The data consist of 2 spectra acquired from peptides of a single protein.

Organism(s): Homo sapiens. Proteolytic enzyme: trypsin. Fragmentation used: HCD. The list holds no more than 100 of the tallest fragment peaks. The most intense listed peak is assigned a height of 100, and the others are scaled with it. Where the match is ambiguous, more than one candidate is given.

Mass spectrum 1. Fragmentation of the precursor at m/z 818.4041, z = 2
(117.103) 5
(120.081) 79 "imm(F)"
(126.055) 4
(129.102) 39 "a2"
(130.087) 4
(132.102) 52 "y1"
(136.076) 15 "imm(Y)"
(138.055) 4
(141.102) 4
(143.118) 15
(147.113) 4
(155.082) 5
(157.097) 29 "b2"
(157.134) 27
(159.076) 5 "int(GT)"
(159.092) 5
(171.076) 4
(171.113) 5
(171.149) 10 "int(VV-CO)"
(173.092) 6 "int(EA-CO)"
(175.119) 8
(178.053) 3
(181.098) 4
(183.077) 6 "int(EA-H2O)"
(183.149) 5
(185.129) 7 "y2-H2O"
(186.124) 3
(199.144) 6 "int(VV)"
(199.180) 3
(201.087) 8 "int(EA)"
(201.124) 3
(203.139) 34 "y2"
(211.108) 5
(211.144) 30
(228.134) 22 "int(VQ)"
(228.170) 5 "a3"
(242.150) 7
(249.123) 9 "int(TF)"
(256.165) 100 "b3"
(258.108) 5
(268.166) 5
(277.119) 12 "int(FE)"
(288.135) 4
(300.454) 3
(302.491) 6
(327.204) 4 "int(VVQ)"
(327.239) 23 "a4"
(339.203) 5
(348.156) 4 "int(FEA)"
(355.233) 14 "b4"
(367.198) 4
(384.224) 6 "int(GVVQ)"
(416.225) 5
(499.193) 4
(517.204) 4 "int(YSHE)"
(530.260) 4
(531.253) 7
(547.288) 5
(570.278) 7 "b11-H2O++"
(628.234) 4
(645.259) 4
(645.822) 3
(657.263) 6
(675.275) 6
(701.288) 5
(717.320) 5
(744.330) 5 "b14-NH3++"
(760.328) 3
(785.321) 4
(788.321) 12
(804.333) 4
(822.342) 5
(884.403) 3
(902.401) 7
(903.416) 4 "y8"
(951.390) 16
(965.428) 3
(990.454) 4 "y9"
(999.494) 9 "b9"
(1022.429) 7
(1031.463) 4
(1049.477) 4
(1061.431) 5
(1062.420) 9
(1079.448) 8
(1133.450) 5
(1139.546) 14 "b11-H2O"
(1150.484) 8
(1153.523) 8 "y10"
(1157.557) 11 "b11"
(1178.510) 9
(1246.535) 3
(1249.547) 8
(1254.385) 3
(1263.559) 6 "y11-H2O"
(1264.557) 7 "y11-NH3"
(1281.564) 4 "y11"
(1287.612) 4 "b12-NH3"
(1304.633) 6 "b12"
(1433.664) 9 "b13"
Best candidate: VGVVQYSHEGTFEAI
Confidence in the match: very high, 99%

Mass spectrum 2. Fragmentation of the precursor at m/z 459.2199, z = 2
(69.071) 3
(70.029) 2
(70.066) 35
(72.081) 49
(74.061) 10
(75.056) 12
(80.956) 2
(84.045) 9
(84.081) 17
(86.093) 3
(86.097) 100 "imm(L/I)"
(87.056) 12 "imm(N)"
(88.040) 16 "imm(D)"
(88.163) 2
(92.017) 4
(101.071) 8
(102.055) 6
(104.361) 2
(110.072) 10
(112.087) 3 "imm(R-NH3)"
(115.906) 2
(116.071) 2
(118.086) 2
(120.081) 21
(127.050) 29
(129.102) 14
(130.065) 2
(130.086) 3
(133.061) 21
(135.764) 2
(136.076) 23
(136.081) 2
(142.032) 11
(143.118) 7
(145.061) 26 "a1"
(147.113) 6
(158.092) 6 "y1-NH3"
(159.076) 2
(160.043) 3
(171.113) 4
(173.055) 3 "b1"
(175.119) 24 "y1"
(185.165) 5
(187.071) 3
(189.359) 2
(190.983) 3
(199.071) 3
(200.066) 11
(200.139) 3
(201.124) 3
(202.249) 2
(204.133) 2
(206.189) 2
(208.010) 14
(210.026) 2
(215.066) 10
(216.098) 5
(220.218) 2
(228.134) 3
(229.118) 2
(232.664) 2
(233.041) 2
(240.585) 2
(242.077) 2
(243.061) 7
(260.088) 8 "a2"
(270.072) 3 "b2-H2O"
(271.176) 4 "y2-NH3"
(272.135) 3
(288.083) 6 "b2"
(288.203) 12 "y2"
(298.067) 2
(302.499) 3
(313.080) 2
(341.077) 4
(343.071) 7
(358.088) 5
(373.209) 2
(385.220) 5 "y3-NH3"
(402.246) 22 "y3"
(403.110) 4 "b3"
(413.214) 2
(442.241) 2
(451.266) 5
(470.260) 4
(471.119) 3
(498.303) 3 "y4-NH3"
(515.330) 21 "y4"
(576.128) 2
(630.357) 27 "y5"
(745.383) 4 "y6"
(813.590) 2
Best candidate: (+57.02)-DDDLNLR
Confidence in the match: high, 85%
Close rivals: other (very low, 15%)

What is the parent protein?
Collagen alpha-2(VI) chain (COL6A2, P12110).

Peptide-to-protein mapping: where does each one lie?
VGVVQYSHEGTFEAI (660-674), DDDLNLR (739-745).

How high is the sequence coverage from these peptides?
Residues covered: 22; residues in the protein: 1019; coverage: 2%.